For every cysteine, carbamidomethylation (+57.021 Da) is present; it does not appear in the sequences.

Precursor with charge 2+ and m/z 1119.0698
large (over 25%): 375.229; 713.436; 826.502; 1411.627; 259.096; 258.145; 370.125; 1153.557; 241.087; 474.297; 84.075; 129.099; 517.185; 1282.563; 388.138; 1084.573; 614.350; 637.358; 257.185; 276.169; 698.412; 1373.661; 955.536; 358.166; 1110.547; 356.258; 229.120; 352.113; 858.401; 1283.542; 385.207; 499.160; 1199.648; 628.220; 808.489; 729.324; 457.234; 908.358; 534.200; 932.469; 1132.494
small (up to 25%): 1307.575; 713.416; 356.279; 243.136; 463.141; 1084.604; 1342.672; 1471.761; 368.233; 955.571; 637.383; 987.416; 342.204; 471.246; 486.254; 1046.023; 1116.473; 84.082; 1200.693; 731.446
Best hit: KKVEEVLEEEEEEYVVEK, probability 99%
Elemental formula: C98H157N21O38
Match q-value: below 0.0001
From protein: Chromobox protein homolog 1 (CBX1, P83916)
Taxon: Homo sapiens
Peaks accounted for: {"immonium K-NH3": 84.082, "y2-H2O": 258.145, "int. EVL": 342.204, "int. EEE-H2O": 370.125, "y3": 375.229, "int. EEE": 388.138, "int. EEVL": 471.246, "y4": 474.297, "int. KVEE": 486.254, "b5": 614.350, "y5": 637.358, "b6": 713.416, "b7-H2O": 808.489, "b7": 826.502, "b8": 955.536, "b17 2+": 1046.023, "b9": 1084.573, "p-NH3 2+": 1110.547, "y10": 1282.563, "b11": 1342.672, "y11": 1411.627}

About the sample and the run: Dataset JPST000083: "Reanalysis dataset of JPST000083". Source organism: Homo sapiens. Recorded for this sample: strain: 414C2 induced pluripotent stem cell line; material: cells. The protease used was trypsin. The spectra were recorded on TripleTOF 5600.